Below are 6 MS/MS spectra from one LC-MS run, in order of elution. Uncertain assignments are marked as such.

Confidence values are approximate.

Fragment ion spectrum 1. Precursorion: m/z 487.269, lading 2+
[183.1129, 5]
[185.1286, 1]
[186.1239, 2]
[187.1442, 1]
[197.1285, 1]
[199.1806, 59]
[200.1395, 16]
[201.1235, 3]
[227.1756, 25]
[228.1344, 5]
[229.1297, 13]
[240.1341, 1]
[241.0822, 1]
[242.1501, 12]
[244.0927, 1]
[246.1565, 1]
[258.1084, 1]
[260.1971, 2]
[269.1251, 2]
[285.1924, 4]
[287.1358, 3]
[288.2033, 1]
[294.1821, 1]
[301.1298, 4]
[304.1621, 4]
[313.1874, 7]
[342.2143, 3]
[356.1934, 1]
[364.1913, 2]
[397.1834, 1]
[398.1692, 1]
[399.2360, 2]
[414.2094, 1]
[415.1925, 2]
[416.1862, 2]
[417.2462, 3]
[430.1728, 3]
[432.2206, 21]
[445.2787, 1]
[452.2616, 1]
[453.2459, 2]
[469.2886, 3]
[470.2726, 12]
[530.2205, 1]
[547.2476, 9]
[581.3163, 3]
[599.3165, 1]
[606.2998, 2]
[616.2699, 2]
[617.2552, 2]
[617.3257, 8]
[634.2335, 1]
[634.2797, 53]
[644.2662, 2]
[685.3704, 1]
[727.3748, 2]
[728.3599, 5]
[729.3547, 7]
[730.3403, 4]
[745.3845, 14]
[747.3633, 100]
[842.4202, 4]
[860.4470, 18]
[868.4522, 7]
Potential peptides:
#1 LLLSDQER (0.99)
Calculated mass: 972.5240 Da
Cleavages seen: 6 of 7
Observed mass: 972.523 Da
Termini: one end was not made by the enzyme
Peak identities:
[183.1129, 5] "internal LS-H2O"
[185.1286, 1] "none"
[186.1239, 2] "none"
[187.1442, 1] "none"
[197.1285, 1] "none"
[199.1806, 59] "a_2"
[200.1395, 16] "none"
[201.1235, 3] "internal LS"
[227.1756, 25] "b_2"
[228.1344, 5] "none"
[229.1297, 13] "none"
[240.1341, 1] "none"
[241.0822, 1] "none"
[242.1501, 12] "none"
[244.0927, 1] "internal DQ"
[246.1565, 1] "none"
[258.1084, 1] "internal QE"
[260.1971, 2] "none"
[269.1251, 2] "none"
[285.1924, 4] "none"
[287.1358, 3] "y_2-NH3"
[288.2033, 1] "none"
[294.1821, 1] "none"
[301.1298, 4] "none"
[304.1621, 4] "y_2"
[313.1874, 7] "none"
[342.2143, 3] "none"
[356.1934, 1] "none"
[364.1913, 2] "none"
[397.1834, 1] "none"
[398.1692, 1] "none"
[399.2360, 2] "none"
[414.2094, 1] "y_3-H2O"
[415.1925, 2] "y_3-NH3"
[416.1862, 2] "none"
[417.2462, 3] "none"
[430.1728, 3] "none"
[432.2206, 21] "y_3"
[445.2787, 1] "none"
[452.2616, 1] "none"
[453.2459, 2] "none"
[469.2886, 3] "none"
[470.2726, 12] "none"
[530.2205, 1] "y_4-NH3"
[547.2476, 9] "y_4"
[581.3163, 3] "none"
[599.3165, 1] "none"
[606.2998, 2] "none"
[616.2699, 2] "y_5-H2O"
[617.2552, 2] "y_5-NH3"
[617.3257, 8] "none"
[634.2335, 1] "none"
[634.2797, 53] "y_5"
[644.2662, 2] "none"
[685.3704, 1] "none"
[727.3748, 2] "none"
[728.3599, 5] "none"
[729.3547, 7] "y_6-H2O"
[730.3403, 4] "y_6-NH3"
[745.3845, 14] "none"
[747.3633, 100] "y_6"
[842.4202, 4] "none"
[860.4470, 18] "y_7"
[868.4522, 7] "none"

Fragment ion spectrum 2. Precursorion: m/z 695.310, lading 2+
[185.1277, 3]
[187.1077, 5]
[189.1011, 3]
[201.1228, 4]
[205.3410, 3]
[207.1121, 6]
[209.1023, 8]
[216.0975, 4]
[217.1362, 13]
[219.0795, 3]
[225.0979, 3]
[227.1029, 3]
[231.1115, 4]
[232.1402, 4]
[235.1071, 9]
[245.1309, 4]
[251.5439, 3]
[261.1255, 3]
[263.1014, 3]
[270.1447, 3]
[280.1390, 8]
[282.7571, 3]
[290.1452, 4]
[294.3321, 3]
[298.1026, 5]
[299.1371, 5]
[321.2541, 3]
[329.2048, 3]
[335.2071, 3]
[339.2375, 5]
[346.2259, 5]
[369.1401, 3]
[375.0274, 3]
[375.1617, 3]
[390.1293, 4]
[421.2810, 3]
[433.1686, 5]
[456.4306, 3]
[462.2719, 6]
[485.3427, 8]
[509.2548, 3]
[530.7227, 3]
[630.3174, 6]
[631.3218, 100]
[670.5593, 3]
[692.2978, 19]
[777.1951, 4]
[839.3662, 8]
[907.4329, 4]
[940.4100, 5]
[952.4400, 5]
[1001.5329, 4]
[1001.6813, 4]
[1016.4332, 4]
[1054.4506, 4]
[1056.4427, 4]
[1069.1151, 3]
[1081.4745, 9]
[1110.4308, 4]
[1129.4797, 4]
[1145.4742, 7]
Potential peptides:
#1 FSTNTFPSW[+31.9898]DR (0.85)
Calculated mass: 1388.5997 Da
Cleavages seen: 6 of 10
Observed mass: 1388.605 Da
Peak identities:
[185.1277, 3] "none"
[187.1077, 5] "none"
[189.1011, 3] "none"
[201.1228, 4] "none"
[205.3410, 3] "none"
[207.1121, 6] "a_2"
[209.1023, 8] "none"
[216.0975, 4] "none"
[217.1362, 13] "none"
[219.0795, 3] "none"
[225.0979, 3] "none"
[227.1029, 3] "none"
[231.1115, 4] "none"
[232.1402, 4] "none"
[235.1071, 9] "b_2"
[245.1309, 4] "none"
[251.5439, 3] "none"
[261.1255, 3] "none"
[263.1014, 3] "none"
[270.1447, 3] "none"
[280.1390, 8] "none"
[282.7571, 3] "none"
[290.1452, 4] "y_2"
[294.3321, 3] "none"
[298.1026, 5] "none"
[299.1371, 5] "none"
[321.2541, 3] "none"
[329.2048, 3] "none"
[335.2071, 3] "none"
[339.2375, 5] "none"
[346.2259, 5] "none"
[369.1401, 3] "none"
[375.0274, 3] "none"
[375.1617, 3] "none"
[390.1293, 4] "none"
[421.2810, 3] "none"
[433.1686, 5] "b_4-NH3"
[456.4306, 3] "none"
[462.2719, 6] "none"
[485.3427, 8] "none"
[509.2548, 3] "none"
[530.7227, 3] "none"
[630.3174, 6] "none"
[631.3218, 100] "none"
[670.5593, 3] "none"
[692.2978, 19] "y_5"
[777.1951, 4] "none"
[839.3662, 8] "y_6"
[907.4329, 4] "none"
[940.4100, 5] "y_7"
[952.4400, 5] "none"
[1001.5329, 4] "none"
[1001.6813, 4] "none"
[1016.4332, 4] "none"
[1054.4506, 4] "y_8"
[1056.4427, 4] "none"
[1069.1151, 3] "none"
[1081.4745, 9] "none"
[1110.4308, 4] "none"
[1129.4797, 4] "none"
[1145.4742, 7] "none"

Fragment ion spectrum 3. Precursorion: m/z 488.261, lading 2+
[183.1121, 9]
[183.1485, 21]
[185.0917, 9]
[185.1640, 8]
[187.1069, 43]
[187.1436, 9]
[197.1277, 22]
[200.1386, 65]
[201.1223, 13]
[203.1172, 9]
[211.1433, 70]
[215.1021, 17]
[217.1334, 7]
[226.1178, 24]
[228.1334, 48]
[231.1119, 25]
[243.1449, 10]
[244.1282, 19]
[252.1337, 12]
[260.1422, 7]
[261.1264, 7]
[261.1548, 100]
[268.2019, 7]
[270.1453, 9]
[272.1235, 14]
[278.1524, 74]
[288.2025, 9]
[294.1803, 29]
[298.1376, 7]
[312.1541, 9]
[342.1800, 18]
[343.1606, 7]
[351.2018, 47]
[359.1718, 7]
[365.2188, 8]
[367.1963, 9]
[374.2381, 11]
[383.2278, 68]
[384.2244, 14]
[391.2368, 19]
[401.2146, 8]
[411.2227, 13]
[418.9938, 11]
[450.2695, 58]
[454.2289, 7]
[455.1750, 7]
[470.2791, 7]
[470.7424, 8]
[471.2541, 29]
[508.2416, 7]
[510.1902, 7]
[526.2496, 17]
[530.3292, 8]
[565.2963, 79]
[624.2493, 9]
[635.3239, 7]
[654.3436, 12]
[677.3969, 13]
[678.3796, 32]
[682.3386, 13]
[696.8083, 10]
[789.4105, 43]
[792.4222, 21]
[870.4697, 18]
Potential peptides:
#1 DVT[-18.0106]IDVGFK (0.85)
Calculated mass: 974.5073 Da
Cleavages seen: 6 of 8
Observed mass: 974.507 Da
Peak identities:
[183.1121, 9] "none"
[183.1485, 21] "none"
[185.0917, 9] "none"
[185.1640, 8] "none"
[187.1069, 43] "a_2"
[187.1436, 9] "none"
[197.1277, 22] "none"
[200.1386, 65] "none"
[201.1223, 13] "none"
[203.1172, 9] "none"
[211.1433, 70] "none"
[215.1021, 17] "b_2"
[217.1334, 7] "none"
[226.1178, 24] "none"
[228.1334, 48] "none"
[231.1119, 25] "none"
[243.1449, 10] "none"
[244.1282, 19] "none"
[252.1337, 12] "none"
[260.1422, 7] "none"
[261.1264, 7] "none"
[261.1548, 100] "none"
[268.2019, 7] "none"
[270.1453, 9] "a_3"
[272.1235, 14] "internal DVG"
[278.1524, 74] "none"
[288.2025, 9] "none"
[294.1803, 29] "y_2"
[298.1376, 7] "b_3"
[312.1541, 9] "internal T[-18.0106]ID"
[342.1800, 18] "none"
[343.1606, 7] "none"
[351.2018, 47] "y_3"
[359.1718, 7] "none"
[365.2188, 8] "none"
[367.1963, 9] "none"
[374.2381, 11] "none"
[383.2278, 68] "a_4"
[384.2244, 14] "none"
[391.2368, 19] "none"
[401.2146, 8] "none"
[411.2227, 13] "b_4"
[418.9938, 11] "none"
[450.2695, 58] "y_4"
[454.2289, 7] "none"
[455.1750, 7] "none"
[470.2791, 7] "none"
[470.7424, 8] "none"
[471.2541, 29] "none"
[508.2416, 7] "b_5-H2O"
[510.1902, 7] "none"
[526.2496, 17] "b_5"
[530.3292, 8] "none"
[565.2963, 79] "y_5"
[624.2493, 9] "none"
[635.3239, 7] "none"
[654.3436, 12] "a_7"
[677.3969, 13] "none"
[678.3796, 32] "y_6"
[682.3386, 13] "b_7"
[696.8083, 10] "none"
[789.4105, 43] "none"
[792.4222, 21] "none"
[870.4697, 18] "none"

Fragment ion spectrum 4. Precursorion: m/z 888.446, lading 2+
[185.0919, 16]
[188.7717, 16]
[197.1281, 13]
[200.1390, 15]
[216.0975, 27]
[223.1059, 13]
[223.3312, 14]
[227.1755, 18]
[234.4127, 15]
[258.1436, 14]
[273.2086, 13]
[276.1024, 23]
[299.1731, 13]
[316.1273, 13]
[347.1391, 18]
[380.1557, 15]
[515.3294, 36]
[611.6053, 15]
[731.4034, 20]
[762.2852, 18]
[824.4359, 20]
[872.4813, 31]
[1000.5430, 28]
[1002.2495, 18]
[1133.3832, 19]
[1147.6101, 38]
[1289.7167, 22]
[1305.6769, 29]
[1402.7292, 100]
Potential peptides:
#1 SQGTPSAFQLEDIGAVR (0.90)
Calculated mass: 1774.8850 Da
Cleavages seen: 7 of 16
Observed mass: 1774.877 Da
Peak identities:
[185.0919, 16] "internal PS"
[188.7717, 16] "none"
[197.1281, 13] "none"
[200.1390, 15] "none"
[216.0975, 27] "b_2"
[223.1059, 13] "none"
[223.3312, 14] "none"
[227.1755, 18] "none"
[234.4127, 15] "none"
[258.1436, 14] "none"
[273.2086, 13] "none"
[276.1024, 23] "none"
[299.1731, 13] "none"
[316.1273, 13] "none"
[347.1391, 18] "none"
[380.1557, 15] "none"
[515.3294, 36] "y_5"
[611.6053, 15] "none"
[731.4034, 20] "none"
[762.2852, 18] "none"
[824.4359, 20] "none"
[872.4813, 31] "y_8"
[1000.5430, 28] "y_9"
[1002.2495, 18] "none"
[1133.3832, 19] "none"
[1147.6101, 38] "y_10"
[1289.7167, 22] "none"
[1305.6769, 29] "y_12"
[1402.7292, 100] "y_13"

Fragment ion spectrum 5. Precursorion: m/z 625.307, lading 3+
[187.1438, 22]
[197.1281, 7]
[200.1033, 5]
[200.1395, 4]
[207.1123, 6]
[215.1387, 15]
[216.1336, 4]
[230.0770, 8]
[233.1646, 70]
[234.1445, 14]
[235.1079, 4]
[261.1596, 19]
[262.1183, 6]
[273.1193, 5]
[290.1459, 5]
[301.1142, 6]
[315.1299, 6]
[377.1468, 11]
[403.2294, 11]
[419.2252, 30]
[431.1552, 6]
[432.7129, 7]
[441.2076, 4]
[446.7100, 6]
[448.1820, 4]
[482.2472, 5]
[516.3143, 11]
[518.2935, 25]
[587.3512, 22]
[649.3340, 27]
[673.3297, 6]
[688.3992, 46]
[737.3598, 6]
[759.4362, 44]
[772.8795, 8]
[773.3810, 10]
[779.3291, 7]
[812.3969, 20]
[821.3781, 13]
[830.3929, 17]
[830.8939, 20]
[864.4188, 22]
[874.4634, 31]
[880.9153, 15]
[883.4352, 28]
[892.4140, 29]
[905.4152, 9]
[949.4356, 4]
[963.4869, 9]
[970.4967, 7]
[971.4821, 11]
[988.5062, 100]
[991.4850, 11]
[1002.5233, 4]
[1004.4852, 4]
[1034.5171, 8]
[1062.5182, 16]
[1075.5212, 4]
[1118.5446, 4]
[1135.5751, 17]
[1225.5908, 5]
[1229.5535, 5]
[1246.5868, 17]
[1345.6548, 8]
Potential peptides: none found
Observed mass: 1872.899 Da

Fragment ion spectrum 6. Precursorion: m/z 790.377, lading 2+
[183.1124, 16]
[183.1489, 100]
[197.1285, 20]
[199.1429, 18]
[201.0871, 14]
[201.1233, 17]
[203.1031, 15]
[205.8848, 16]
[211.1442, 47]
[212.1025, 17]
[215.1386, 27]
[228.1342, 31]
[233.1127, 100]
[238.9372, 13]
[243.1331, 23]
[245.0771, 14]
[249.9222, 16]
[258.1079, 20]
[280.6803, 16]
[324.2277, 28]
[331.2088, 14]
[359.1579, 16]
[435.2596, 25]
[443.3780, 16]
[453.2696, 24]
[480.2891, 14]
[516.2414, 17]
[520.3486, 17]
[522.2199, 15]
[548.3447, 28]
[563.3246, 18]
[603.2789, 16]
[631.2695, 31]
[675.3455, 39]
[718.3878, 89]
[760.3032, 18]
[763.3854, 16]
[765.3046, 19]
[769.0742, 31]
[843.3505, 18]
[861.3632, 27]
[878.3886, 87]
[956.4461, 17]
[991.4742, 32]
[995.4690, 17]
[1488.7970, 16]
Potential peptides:
#1 TEQYENLIEAGVVD (0.90)
Calculated mass: 1578.7413 Da
Cleavages seen: 6 of 13
Observed mass: 1578.739 Da
Termini: one end was not made by the enzyme
Peak identities:
[183.1124, 16] "none"
[183.1489, 100] "none"
[197.1285, 20] "none"
[199.1429, 18] "none"
[201.0871, 14] "none"
[201.1233, 17] "none"
[203.1031, 15] "a_2"
[205.8848, 16] "none"
[211.1442, 47] "none"
[212.1025, 17] "none"
[215.1386, 27] "none"
[228.1342, 31] "internal AGV"
[233.1127, 100] "y_2"
[238.9372, 13] "none"
[243.1331, 23] "none"
[245.0771, 14] "none"
[249.9222, 16] "none"
[258.1079, 20] "internal EAG"
[280.6803, 16] "none"
[324.2277, 28] "none"
[331.2088, 14] "none"
[359.1579, 16] "b_3"
[435.2596, 25] "none"
[443.3780, 16] "none"
[453.2696, 24] "none"
[480.2891, 14] "none"
[516.2414, 17] "none"
[520.3486, 17] "none"
[522.2199, 15] "b_4"
[548.3447, 28] "none"
[563.3246, 18] "none"
[603.2789, 16] "none"
[631.2695, 31] "none"
[675.3455, 39] "none"
[718.3878, 89] "none"
[760.3032, 18] "none"
[763.3854, 16] "none"
[765.3046, 19] "b_6"
[769.0742, 31] "none"
[843.3505, 18] "none"
[861.3632, 27] "b_7-NH3"
[878.3886, 87] "b_7"
[956.4461, 17] "none"
[991.4742, 32] "b_8"
[995.4690, 17] "none"
[1488.7970, 16] "none"

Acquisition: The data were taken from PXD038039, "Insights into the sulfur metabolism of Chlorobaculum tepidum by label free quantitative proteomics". Organism(s): Chlorobaculum tepidum TLS. Conditions of this sample: material: whole cell lysate; time: 20 hours post incubation. Proteolysis was carried out with trypsin. Fragmented by HCD.